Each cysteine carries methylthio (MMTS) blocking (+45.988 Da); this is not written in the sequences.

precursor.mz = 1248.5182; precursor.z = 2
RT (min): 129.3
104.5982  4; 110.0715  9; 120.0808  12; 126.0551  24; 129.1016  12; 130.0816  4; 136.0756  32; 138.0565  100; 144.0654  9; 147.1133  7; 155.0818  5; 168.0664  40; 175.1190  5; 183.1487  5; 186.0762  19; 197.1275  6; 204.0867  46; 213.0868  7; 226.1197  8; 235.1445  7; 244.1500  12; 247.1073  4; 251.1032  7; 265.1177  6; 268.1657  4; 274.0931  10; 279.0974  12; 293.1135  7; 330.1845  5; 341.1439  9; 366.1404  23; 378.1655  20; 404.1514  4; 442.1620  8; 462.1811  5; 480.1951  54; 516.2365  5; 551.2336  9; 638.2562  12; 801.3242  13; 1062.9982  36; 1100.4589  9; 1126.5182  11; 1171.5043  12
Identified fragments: [(147.1133, "y1 +K"), (480.1951, "y4 +PCS"), (551.2336, "y5 +A"), (638.2562, "y6 +S"), (801.3242, "y7 +Y"), (1100.4589, "y10 +VAE"), (1171.5043, "y11 +A"), (378.1655, "b3 +VYD"), (129.1016, "y1-H2O"), (462.1811, "y4-H2O"), (235.1445, "a2"), (442.1620, "int. YDY"), (120.0808, "immonium F"), (136.0756, "immonium Y")]
First choice: VYDYYETDEFAVAEYSAPCSK
Certainty: 90%
Modifications: only the fixed ones
Calculated monoisotopic mass: 2495.0185 Da
Matched intensity: 32%
Cleavages seen: 8 of 20
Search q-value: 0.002
Protein's organism: Bos taurus
Precursor neutral mass: 2495.022 Da
Residues whose order the peaks leave open: V1-D3, Y4-F10, V12-E14, P18-S20

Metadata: Organism(s): Campylobacter jejuni subsp. jejuni 81116. Sample details: strain: 81116; genome: CP000814; material: cells; extract: periplasmic proteins (osmotic shock, TCA precipitation); medium: BHI with 5% fetal bovine serum; time: 16-18 h; setting: microaerobic, 37 °C. Digested with trypsin. The spectra were recorded on Q Exactive.